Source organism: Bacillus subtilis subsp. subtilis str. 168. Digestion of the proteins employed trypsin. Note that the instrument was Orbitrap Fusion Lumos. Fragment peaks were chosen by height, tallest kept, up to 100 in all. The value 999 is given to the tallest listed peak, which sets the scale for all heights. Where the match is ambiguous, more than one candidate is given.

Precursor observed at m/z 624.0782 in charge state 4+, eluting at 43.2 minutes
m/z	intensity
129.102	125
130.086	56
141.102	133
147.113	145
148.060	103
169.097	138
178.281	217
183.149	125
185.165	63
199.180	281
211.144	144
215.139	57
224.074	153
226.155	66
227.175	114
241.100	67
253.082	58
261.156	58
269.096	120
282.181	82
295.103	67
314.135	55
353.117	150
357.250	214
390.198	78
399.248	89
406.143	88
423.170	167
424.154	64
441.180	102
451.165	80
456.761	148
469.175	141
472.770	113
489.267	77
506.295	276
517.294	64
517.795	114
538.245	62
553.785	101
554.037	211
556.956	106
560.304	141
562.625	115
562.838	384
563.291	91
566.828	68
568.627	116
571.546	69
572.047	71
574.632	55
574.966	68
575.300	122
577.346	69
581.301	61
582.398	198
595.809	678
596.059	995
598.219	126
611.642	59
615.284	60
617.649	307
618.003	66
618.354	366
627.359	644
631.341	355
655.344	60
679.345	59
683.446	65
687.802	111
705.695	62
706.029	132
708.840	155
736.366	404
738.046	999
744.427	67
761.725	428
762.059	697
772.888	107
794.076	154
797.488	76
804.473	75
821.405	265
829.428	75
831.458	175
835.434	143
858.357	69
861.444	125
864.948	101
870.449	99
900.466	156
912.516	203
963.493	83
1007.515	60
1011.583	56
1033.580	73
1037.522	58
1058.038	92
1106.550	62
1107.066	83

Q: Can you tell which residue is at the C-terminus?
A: R (arginine).

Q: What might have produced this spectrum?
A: LPAPTDVAAIKGTRPDTNEEIER, probability 99%

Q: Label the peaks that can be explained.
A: 183.15 [a2], 211.14 [b2], 282.18 [b3], 314.14 [int PTD], 553.79 [y20^4], 554.04 [y20^4+i], 571.55 [y21^4], 595.81 [y22^4], 596.06 [y22^4+i], 618.35 [b13^2], 705.70 [y19^3], 706.03 [y19^3+i], 708.84 [y12^2], 738.05 [y20^3], 761.73 [y21^3], 762.06 [y21^3+i], 772.89 [y13^2], 794.08 [y22^3], 829.43 [y14^2], 864.95 [y15^2], 900.47 [y16^2], 1007.52 [y18^2], 1058.04 [y19^2]